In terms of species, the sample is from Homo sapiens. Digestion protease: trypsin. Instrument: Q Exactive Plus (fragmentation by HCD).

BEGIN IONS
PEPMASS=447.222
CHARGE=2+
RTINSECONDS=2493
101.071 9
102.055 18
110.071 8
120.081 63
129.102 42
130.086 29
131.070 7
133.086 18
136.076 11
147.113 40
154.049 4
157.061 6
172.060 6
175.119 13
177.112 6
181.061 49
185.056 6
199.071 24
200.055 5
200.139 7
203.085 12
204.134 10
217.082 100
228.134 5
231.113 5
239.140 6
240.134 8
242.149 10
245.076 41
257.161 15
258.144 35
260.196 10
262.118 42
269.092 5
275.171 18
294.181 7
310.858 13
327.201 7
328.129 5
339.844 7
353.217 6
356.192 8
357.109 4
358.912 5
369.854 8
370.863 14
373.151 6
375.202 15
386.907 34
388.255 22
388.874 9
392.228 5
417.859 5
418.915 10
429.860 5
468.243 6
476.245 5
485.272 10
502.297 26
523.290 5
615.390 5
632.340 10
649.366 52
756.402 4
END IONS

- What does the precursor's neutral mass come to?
  The value is 892.429 Da, the product of (m/z − 1.00728) and 2.

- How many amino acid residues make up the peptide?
  7 residues in total.

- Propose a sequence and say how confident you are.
  1. DEFNLQK	0.99

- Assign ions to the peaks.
  147.113 y1, 275.171 y2, 388.255 y3, 502.297 y4, 649.366 y5, 245.076 b2, 129.102 y1-H2O, 130.086 y1-NH3, 257.161 y2-H2O, 258.144 y2-NH3, 485.272 y4-NH3, 632.340 y5-NH3, 217.082 a2, 200.139 internal NL-CO, 228.134 internal NL, 242.149 internal LQ, 262.118 internal FN, 356.192 internal NLQ, 375.202 internal FNL, 101.071 immonium Q, 102.055 immonium E, 120.081 immonium F